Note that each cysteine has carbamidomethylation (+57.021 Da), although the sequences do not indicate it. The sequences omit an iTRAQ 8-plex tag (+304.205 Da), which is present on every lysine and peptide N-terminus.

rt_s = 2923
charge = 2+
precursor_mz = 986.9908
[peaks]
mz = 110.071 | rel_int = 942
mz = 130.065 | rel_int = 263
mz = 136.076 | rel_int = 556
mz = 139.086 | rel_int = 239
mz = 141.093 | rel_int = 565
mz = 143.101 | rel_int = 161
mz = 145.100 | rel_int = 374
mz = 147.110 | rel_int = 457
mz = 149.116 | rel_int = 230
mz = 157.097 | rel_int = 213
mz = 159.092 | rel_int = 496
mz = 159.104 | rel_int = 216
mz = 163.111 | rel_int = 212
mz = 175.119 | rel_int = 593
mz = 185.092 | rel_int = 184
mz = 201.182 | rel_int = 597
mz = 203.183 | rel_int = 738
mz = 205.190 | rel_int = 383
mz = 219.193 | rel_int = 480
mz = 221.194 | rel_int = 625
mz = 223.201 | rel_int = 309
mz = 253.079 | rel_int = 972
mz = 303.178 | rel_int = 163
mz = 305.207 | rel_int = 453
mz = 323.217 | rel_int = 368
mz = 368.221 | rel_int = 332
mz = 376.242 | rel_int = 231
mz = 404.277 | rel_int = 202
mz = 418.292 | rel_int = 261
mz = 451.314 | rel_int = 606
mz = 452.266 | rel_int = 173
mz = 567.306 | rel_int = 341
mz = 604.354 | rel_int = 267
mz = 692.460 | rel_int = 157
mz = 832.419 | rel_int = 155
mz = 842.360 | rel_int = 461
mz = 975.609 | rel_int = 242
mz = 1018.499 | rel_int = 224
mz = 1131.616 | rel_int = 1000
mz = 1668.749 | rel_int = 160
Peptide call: FDCDPGYVLLGEQR
Assignment confidence: good
PTMs: only the fixed ones
Monoisotopic mass: 1971.9667 Da
Share of listed intensity explained: 20%
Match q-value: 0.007
From protein: Protein mesh (C7M84_003489, A0A423TMW9)
Organism: Penaeus vannamei
Observed mass: 1971.967 Da
Order not shown by the fragments: F1-D2, C3-D4, P5-E12
Identified fragments: 136.076 is Y immonium | 175.119 is y1+ | 303.178 is y2+ | 567.306 is b2+ | 842.360 is b4+ | 1131.616 is y10+

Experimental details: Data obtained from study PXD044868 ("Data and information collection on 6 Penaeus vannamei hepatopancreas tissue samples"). Source organism: Penaeus vannamei. Sample details: material: hepatopancreas; treatment: white spot syndrome virus infection; time: 12 h post infection. Cleaved with trypsin. Mass spectrometer: Q Exactive HF.